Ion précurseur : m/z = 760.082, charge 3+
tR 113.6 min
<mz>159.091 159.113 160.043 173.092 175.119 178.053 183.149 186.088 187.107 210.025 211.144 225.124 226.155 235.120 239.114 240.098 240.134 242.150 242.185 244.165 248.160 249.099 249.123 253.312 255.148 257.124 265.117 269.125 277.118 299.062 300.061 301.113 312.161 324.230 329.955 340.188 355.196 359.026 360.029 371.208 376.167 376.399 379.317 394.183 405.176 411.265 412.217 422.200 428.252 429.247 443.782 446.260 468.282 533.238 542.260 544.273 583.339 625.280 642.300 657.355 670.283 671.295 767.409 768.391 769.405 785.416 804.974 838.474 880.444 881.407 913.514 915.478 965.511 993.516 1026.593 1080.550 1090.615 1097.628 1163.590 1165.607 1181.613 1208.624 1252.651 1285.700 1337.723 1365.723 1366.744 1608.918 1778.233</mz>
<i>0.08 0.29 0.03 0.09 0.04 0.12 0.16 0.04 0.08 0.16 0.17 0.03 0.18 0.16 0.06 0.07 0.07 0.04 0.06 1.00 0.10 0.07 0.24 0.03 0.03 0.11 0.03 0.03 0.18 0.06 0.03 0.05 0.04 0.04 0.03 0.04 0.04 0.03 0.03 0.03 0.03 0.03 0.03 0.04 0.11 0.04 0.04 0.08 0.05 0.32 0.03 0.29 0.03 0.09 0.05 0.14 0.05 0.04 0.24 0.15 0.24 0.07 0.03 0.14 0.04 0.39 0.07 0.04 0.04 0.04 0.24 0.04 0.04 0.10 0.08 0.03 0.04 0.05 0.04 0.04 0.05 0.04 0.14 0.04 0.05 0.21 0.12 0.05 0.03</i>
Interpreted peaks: y2 244.165 | y7 785.416 | y4 429.247 | a2 249.123 | y8 913.514 | b5 670.283 | a5 642.300 | b12 1365.723 | y2-H2O 226.155 | b2 277.118 | internal PL 211.144 | internal PL-CO 183.149 | internal HP 235.120 | y6 657.355 | y7-NH3 768.391 | b11 1252.651 | y5 544.273 | b3 405.176 | internal QQ 257.124 | b8 993.516 | internal TA 173.092 | b4 533.238 | y9 1026.593 | y15²⁺ 804.974 | internal LK 242.185 | y15 1608.918 | internal DGQ 301.113 | b10 1181.613 | y10 1097.628 | a12 1337.723 | internal GQ 186.088 | b7 880.444 | internal QQH 394.183 | internal QL 242.150 | y12 1285.700 | b10-H2O 1163.590 | y3-NH3 355.196 | y4-NH3 412.217 | internal PLL 324.230 | b9 1080.550 | y7-H2O 767.409
Best match: FEQQHPLLSTALKQLDGQPK
Confidence in the match: secure
Mods: none | Elemental formula: C102H164N28O31 | Theoretical neutral mass: 2277.2117 Da | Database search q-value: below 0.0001 | Protein's organism: Leishmania tarentolae

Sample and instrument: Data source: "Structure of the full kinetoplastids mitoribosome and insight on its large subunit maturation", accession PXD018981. The study covers Leishmania tarentolae and Trypanosoma cruzi cruzi. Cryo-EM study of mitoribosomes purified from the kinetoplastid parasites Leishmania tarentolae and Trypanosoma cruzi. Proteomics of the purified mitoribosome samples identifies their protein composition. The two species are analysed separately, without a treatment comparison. The proteins had been digested by trypsin. Peptides were fragmented with HCD and the spectra were recorded on Q Exactive.